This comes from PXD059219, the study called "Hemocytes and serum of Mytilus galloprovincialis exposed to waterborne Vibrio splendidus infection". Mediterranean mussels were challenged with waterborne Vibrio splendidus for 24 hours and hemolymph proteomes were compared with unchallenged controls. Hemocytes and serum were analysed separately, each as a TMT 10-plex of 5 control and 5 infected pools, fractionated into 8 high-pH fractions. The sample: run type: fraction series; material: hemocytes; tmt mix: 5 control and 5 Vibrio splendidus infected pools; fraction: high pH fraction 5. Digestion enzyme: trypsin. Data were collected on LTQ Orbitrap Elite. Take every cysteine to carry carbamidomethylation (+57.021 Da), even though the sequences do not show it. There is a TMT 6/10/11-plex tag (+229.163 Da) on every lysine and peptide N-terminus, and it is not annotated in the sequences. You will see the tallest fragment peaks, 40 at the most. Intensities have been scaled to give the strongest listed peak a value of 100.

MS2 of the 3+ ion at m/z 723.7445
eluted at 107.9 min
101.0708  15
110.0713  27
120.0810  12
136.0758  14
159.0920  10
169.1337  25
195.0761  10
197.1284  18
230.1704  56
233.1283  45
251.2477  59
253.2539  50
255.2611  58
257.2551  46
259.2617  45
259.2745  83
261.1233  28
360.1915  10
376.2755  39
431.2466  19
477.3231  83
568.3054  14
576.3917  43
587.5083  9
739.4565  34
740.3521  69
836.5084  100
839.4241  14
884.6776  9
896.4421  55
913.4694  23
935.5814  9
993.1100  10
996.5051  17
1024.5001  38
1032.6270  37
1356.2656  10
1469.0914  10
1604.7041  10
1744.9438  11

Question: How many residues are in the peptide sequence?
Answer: 16 residues.

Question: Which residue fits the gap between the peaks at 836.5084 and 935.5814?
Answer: The gap equals 99.0730 and corresponds to valine (V), which has a residue mass of 99.0684.

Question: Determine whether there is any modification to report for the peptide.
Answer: The answer is no.

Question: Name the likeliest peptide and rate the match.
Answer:
1. NSHGDVGQIPVPYVTK - 0.99

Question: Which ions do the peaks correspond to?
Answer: 836.5084 [y5], 477.3231 [y2], 740.3521 [b5], 230.1704 [intact tag], 896.4421 [b7], 233.1283 [int PY-28], 576.3917 [y3], 376.2755 [y1], 1024.5001 [b8], 1032.6270 [y7], 739.4565 [y4], 261.1233 [int PY], 110.0713 [immonium H], 169.1337 [int PV-28], 431.2466 [b2], 197.1284 [int PV], 996.5051 [a8], 101.0708 [immonium Q], 136.0758 [immonium Y], 839.4241 [b6], 568.3054 [b3], 360.1915 [int VPY], 935.5814 [y6]

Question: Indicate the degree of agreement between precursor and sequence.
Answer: Calculation gives m/z 723.7405, hence an error of +5.6 ppm.